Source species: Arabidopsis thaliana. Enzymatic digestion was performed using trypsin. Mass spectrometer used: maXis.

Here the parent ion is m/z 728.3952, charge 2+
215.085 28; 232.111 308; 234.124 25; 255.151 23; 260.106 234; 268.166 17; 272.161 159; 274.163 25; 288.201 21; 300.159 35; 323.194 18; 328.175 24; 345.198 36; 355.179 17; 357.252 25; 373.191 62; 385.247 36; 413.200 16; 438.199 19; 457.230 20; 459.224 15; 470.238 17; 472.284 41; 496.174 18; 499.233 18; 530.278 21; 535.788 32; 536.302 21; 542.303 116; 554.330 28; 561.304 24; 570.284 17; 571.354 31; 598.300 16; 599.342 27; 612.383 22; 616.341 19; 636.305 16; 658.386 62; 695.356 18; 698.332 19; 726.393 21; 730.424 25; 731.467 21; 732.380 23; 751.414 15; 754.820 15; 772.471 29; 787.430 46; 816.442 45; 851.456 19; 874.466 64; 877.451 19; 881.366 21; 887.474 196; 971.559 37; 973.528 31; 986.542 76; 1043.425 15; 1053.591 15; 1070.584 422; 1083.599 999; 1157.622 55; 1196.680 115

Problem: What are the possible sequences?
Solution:
1. C(cam)VIPVAAC(cam)ISPIR	0.99

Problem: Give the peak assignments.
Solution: y10+ at 1083.60; a2+ at 232.11; b2+ at 260.11; y8+ at 887.47; y10++ at 542.30; y11+ at 1196.68; y9+ at 986.54; b3+ at 373.19; y7+ at 816.44; y4+ at 472.28; a3+ at 345.20; y2+ at 288.20; internal PVAAC(cam) at 499.23; b3-H2O+ at 355.18; internal PVA at 268.17; b4+ at 470.24
Further peaks fit a co-eluting peptide: SLALPVSESPLSVR, 2+, precursor 727.91. Ions: b3+ at 272.16; b4+ at 385.25; y5+ at 571.35; y6+ at 658.39; y7+ at 787.43; y8+ at 874.47; y9+ at 973.53; y10+ at 1070.58